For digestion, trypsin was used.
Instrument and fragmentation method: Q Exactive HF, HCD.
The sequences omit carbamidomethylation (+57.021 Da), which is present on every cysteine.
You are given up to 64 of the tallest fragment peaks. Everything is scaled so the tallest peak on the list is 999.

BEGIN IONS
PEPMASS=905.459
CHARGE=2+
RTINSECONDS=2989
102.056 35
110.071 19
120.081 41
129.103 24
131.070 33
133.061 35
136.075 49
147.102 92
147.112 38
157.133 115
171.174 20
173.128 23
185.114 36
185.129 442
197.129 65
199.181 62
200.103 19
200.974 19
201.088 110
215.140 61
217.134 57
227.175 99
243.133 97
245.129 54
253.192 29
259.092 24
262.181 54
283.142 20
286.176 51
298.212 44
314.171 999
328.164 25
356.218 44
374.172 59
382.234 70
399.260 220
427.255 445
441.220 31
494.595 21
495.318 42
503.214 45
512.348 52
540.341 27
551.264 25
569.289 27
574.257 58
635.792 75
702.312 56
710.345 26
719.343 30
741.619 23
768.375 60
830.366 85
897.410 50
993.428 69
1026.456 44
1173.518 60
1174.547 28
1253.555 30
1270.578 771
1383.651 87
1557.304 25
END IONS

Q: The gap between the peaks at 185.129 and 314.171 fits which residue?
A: Gap 129.042: glutamate (E), residue mass 129.043.

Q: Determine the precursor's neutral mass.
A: With 1.00728 as the proton mass, (m/z − 1.00728) × 2 = 1808.903 Da.

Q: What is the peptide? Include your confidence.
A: LAEIIPFEEAQQYMK
Confidence in the match: 99%

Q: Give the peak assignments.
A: 314.17: b(3)+; 1270.58: y(10)+; 427.26: b(4)+; 185.13: b(2)+; 399.26: a(4)+; 157.13: a(2)+; 201.09: internal-AE; 227.18: internal-II; 243.13: internal-EI; 1383.65: y(11)+; 635.79: y(10)++; 199.18: internal-II-CO; 215.14: internal-EI-CO; 768.38: y(6)+; 1173.52: y(9)+; 374.17: internal-PFE; 217.13: internal-PF-CO; 702.31: internal-PFEEAQ; 245.13: internal-PF; 512.35: a(5)+; 286.18: a(3)+; 897.41: y(7)+; 136.08: imm(Y); 503.21: internal-PFEE; 356.22: internal-EII; 1026.46: y(8)+; 120.08: imm(F); 147.11: y(1)+; 102.06: imm(E); 441.22: y(3)+; 1253.56: y(10)-NH3+; 540.34: b(5)+; 551.26: y(4)-H2O+; 328.16: internal-AQQ; 259.09: internal-EE; 129.10: y(1)-H2O+; 200.10: internal-AQ

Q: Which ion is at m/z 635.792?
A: m/z: 635.792 | Ion: y(10)++ | Description: the last 10 residues (PFEEAQQYMK), charge 2+